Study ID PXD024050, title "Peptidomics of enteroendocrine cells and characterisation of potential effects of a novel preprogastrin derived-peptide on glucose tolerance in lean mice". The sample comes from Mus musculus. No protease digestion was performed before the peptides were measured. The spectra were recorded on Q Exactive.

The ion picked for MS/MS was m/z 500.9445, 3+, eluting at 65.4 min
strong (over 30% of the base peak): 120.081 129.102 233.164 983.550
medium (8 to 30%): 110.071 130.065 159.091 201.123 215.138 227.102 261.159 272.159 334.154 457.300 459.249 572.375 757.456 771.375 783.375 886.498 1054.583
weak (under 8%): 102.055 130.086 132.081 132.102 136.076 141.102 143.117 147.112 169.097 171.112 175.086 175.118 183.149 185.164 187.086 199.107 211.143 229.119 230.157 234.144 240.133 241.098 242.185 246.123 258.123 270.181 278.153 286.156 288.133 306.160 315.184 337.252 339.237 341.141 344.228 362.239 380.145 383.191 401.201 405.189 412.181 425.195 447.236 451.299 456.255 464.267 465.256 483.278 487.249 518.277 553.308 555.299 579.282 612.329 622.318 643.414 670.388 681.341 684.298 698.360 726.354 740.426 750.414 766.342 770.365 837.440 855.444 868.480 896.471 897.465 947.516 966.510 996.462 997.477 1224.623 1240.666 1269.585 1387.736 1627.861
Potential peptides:
1. IFWAPENAPLKSK (99%)
PTMs: none | Precursor mass error: -1.3 ppm | Explained intensity: 63% | Bond coverage: 11 of 12 | From protein: Cofilin-1 (Cfl1, P18760) | Protein's organism: Mus musculus | Precursor neutral mass: 1499.812 Da | Residues whose order the peaks leave open: P9-L10
What each peak is: 147.112 = y(1) +K, 234.144 = y(2) +S, 362.239 = y(3) +K, 572.375 = y(5) +PL, 643.414 = y(6) +A, 757.456 = y(7) +N, 886.498 = y(8) +E, 983.550 = y(9) +P, 1054.583 = y(10) +A, 1240.666 = y(11) +W, 1387.736 = y(12) +F, 261.159 = b(2) +IF, 447.236 = b(3) +W, 518.277 = b(4) +A, 129.102 = y(1)-H2O, 130.086 = y(1)-NH3, 344.228 = y(3)-H2O, 740.426 = y(7)-NH3, 868.480 = y(8)-H2O, 483.278 = y(9)-H2O++, 612.329 = y(11)-NH3++, 726.354 = b(6)-H2O, 233.164 = a(2), 141.102 = AP-CO internal, 169.097 = AP internal, 183.149 = PL-CO internal, 199.107 = PE-CO internal, 211.143 = PL internal, 227.102 = PE internal, 242.185 = LK internal, 258.123 = WA internal, 306.160 = FW-CO internal, 334.154 = FW internal, 339.237 = PLK internal, 405.189 = FWA internal, 412.181 = APEN internal, 622.318 = PENAPL internal, 102.055 = immonium E, 120.081 = immonium F, 159.091 = immonium W